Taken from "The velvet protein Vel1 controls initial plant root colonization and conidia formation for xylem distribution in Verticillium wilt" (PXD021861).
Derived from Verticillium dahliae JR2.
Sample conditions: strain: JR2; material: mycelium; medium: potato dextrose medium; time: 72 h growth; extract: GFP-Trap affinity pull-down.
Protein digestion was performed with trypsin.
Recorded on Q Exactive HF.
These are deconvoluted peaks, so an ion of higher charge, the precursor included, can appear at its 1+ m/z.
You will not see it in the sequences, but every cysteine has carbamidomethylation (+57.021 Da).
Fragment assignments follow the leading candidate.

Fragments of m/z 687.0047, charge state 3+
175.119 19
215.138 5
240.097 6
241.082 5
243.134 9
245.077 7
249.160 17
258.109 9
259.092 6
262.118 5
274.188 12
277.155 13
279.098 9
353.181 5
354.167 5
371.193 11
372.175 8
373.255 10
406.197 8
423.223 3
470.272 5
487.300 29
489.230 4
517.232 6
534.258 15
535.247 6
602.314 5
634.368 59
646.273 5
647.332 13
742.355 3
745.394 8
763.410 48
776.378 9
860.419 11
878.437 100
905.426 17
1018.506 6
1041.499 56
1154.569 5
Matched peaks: 175.119 y(1) +R, 274.188 y(2) +V, 373.255 y(3) +V, 487.300 y(4) +N, 634.368 y(5) +F, 763.410 y(6) +E, 878.437 y(7) +D, 1041.499 y(8) +Y, 277.155 b(2) +YL, 406.197 b(3) +E, 534.258 b(4) +Q, 647.332 b(5) +I, 776.378 b(6) +E, 905.426 b(7) +E, 1018.506 b(8) +L, 470.272 y(4)-NH3, 745.394 y(6)-H2O, 860.419 y(7)-H2O, 517.232 b(4)-NH3, 249.160 a(2), 215.138 int(LE-CO), 240.097 int(EQ-H2O), 241.082 int(EE-H2O), 243.134 int(LE), 245.077 int(DE), 258.109 int(EQ), 259.092 int(EE), 262.118 int(FN), 279.098 int(YD), 353.181 int(LEQ-H2O), 354.167 int(IEE-H2O), 371.193 int(LEQ), 372.175 int(IEE)
Sequences that fit:
1. YLEQIEELYDEFNVVR (99%)
Modified residues: none; Precursor mass error: -1.1 ppm; Backbone bonds with an ion: 14 of 15; Source protein: ArsA/GET3 Anion-transporting ATPase-like domain-containing protein (BJF96_g7027, A0A2J8F6I7); Residues: 292-307; Protein's organism: Verticillium dahliae; Order not shown by the fragments: Y1-L2